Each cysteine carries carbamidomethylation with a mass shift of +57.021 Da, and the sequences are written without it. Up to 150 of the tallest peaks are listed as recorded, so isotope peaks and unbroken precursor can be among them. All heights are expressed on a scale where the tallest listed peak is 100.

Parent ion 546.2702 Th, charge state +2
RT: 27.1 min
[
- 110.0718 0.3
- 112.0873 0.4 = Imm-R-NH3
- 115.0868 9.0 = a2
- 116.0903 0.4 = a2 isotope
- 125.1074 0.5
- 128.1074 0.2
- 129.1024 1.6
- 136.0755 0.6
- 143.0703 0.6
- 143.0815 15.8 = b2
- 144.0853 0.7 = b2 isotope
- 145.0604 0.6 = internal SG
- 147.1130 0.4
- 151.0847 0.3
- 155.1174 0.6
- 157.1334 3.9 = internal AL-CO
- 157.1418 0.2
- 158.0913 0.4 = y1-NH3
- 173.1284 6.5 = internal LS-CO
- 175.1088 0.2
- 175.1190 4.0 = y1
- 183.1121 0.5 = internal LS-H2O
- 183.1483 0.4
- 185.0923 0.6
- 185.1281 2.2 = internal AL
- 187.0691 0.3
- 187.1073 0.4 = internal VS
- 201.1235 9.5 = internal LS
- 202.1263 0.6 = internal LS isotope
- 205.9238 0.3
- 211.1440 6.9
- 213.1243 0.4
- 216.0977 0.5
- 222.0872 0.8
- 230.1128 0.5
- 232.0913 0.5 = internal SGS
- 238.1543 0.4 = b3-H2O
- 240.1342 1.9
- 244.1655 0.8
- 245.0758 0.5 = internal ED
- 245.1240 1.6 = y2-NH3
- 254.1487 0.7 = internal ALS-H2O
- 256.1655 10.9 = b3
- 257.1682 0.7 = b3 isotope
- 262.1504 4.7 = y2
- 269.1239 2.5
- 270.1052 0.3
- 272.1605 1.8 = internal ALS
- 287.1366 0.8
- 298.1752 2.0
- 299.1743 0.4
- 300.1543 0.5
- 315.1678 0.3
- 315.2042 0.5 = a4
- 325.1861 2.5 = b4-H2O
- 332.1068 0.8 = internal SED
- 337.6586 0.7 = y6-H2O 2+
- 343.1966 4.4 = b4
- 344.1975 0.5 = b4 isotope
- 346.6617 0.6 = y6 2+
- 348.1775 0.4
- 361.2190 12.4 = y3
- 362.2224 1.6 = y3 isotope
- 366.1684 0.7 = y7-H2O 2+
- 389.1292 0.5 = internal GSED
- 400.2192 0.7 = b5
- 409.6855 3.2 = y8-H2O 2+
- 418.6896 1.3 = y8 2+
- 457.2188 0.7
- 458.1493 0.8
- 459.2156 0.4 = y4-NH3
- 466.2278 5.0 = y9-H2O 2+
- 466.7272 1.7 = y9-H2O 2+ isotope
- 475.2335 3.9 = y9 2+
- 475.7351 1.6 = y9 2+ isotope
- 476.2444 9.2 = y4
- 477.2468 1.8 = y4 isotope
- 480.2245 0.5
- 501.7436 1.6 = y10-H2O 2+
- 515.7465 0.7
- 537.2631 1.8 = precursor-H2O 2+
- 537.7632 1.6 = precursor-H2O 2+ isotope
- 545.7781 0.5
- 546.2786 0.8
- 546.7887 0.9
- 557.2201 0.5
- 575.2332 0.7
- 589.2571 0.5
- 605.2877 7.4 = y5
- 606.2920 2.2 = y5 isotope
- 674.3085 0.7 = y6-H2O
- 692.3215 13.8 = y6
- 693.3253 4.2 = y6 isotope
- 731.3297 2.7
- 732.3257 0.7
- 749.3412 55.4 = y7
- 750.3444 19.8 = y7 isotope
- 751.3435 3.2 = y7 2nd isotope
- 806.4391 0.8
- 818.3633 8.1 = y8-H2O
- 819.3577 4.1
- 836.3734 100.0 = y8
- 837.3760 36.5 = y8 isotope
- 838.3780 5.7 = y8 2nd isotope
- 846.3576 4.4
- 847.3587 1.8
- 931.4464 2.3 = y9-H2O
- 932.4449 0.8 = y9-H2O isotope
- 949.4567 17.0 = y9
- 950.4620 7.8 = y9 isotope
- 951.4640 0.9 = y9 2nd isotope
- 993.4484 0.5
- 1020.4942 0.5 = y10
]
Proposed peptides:
* AALSGSEDVSR (0.99)
Modifications: none
Monoisotopic mass: 1090.5255 Da
Error: +0.3 ppm
Explained intensity: 90%
Bonds covered: 10 of 10
From protein: Ankyrin repeat and death domain-containing protein 1A (ANKDD1A, Q495B1)
Location: 265-275

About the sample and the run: The sample is from Homo sapiens. The fragments were produced by HCD.